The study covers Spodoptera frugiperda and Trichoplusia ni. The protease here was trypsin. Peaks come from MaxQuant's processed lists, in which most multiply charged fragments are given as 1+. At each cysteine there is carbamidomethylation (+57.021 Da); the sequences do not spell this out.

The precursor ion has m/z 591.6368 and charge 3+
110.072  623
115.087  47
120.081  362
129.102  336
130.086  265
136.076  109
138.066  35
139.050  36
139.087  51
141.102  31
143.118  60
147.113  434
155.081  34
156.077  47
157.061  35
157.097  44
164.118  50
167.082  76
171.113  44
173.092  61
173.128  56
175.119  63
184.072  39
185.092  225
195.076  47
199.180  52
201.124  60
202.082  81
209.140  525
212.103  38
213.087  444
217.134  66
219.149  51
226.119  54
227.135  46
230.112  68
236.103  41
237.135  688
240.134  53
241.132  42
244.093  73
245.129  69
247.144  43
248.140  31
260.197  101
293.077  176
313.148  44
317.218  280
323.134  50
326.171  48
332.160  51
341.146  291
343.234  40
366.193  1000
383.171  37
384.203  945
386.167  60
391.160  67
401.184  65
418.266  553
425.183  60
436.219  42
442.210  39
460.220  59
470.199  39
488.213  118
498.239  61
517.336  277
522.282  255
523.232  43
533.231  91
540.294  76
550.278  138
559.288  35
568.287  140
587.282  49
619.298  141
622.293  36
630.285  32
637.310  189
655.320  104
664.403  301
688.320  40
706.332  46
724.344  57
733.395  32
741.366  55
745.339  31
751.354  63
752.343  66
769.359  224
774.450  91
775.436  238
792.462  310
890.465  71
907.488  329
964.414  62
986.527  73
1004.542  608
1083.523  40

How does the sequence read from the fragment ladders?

The precursor appears at m/z 591.6368 with charge 3+; its neutral mass is 1771.889 Da.

Series: y; read from: C-terminus; start: water plus a proton (19.018):
y1 147.113: +128.095 = K
y2 260.197: +113.084 = L/I
y3 317.218: +57.021 = G
y4 418.266: +101.048 = T
y5 517.336: +99.070 = V
y6 664.403: +147.067 = F
y7 792.462: +128.059 = Q
y8 907.488: +115.026 = D
y9 1004.542: +97.054 = P
Remaining mass between the last y ion and MH+: 768.35 = a gap of unknown composition

Stepping through the b ions from the N-terminus, beginning from a proton (1.007):
b2 237.135: +236.128 = maybe H + V; order not shown
b3 384.203: +147.068 = F
b5 568.287: +184.084 = maybe P + S; order not shown
b6 655.320: +87.033 = S
b7 769.359: +114.039 = N

So far the sequence reads [gap 236.128]F[gap 184.084]SNPDQFVTGLK, with masses in place of the unread parts. Each L may be isoleucine.

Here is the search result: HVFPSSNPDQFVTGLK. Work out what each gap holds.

- HV: calculated 236.127, observed 236.128
- PS: calculated 184.085, observed 184.084
The whole peptide comes to 1771.889 Da, against 1771.889 measured.

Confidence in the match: 99%
Peak identities:
110.07,immonium H
120.08,immonium F
129.10,y1-H2O
130.09,y1-NH3
143.12,int GL-CO
147.11,y1
157.10,int PS-CO
167.08,int PS-H2O
171.11,int GL
184.07,int SN-H2O
185.09,int PS
201.12,y4-NH3++
202.08,int SN
209.14,a2
212.10,int NP
213.09,int PD
217.13,int FP-CO
219.15,int VF-CO
237.14,b2
241.13,b4++
244.09,int DQ
245.13,int FP
247.14,int VF
260.20,y2
317.22,y3
332.16,int FPS
341.15,int PDQ
366.19,b3-H2O
384.20,b3
386.17,int PSSN
391.16,int DQF
418.27,y4
488.21,int PDQF
517.34,y5
540.29,a5
550.28,b5-H2O
568.29,b5
587.28,int PDQFV
637.31,b6-H2O
655.32,b6
664.40,y6
741.37,a7
751.35,b7-H2O
752.34,b7-NH3
769.36,b7
774.45,y7-H2O
775.44,y7-NH3
792.46,y7
890.47,y8-NH3
907.49,y8
964.41,b9-NH3
986.53,y9-H2O
1004.54,y9